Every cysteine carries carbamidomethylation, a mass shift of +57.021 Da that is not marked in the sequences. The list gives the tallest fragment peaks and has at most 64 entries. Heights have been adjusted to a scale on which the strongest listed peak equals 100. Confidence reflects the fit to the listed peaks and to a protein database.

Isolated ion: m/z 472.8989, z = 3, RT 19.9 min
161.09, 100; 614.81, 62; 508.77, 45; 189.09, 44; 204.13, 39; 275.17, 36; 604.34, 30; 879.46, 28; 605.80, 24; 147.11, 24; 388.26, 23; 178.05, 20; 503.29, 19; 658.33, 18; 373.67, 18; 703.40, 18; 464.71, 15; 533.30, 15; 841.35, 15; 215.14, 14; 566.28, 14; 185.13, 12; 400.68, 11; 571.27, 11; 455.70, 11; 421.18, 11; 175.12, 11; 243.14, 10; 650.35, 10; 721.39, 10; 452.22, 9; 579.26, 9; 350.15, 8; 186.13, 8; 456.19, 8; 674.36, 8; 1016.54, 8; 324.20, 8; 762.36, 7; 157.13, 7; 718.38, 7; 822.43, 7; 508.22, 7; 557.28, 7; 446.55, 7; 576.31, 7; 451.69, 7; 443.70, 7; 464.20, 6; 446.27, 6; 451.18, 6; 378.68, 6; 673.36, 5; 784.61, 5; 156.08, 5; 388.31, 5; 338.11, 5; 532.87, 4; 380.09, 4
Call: TSPDHGTAFDIAGK
Confidence: 99%
Formula: C61H93N17O22 | Error: +4.8 ppm | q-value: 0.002 | Precursor neutral mass: 1415.675 Da | Residues the ladder does not order: none
Interpreted peaks:
161.09, 100 (a2); 614.81, 62 (y12(2+)); 508.77, 45 (y10(2+)); 189.09, 44 (b2); 204.13, 39 (y2); 275.17, 36 (y3); 604.34, 30 (none); 879.46, 28 (y9); 605.80, 24 (y12-H2O(2+)); 147.11, 24 (y1); 388.26, 23 (y4); 178.05, 20 (none); 503.29, 19 (y5); 658.33, 18 (y13(2+)); 373.67, 18 (none); 703.40, 18 (none); 464.71, 15 (none); 533.30, 15 (none); 841.35, 15 (none); 215.14, 14 (none); 566.28, 14 (y11(2+)); 185.13, 12 (internal IA); 400.68, 11 (none); 571.27, 11 (none); 455.70, 11 (none); 421.18, 11 (none); 175.12, 11 (none); 243.14, 10 (none); 650.35, 10 (y6); 721.39, 10 (y7); 452.22, 9 (none); 579.26, 9 (internal PDHGTA); 350.15, 8 (internal PDH); 186.13, 8 (y2-H2O); 456.19, 8 (none); 674.36, 8 (none); 1016.54, 8 (y10); 324.20, 8 (none); 762.36, 7 (none); 157.13, 7 (internal IA-CO); 718.38, 7 (none); 822.43, 7 (y8); 508.22, 7 (internal PDHGT); 557.28, 7 (y11-H2O(2+)); 446.55, 7 (none); 576.31, 7 (none); 451.69, 7 (none); 443.70, 7 (none); 464.20, 6 (none); 446.27, 6 (none); 451.18, 6 (none); 378.68, 6 (none); 673.36, 5 (none); 784.61, 5 (none); 156.08, 5 (none); 388.31, 5 (none); 338.11, 5 (none); 532.87, 4 (none); 380.09, 4 (none)

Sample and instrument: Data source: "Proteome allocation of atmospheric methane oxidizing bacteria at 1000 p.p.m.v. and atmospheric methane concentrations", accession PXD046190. Species in the dataset: Methylocystis rosea SV97 and Methylocapsa palsarum. Sample conditions: strain: MG08; material: cells from filter culture. The digestion used trypsin. Spectra were recorded on Orbitrap Exploris 480 using HCD fragmentation.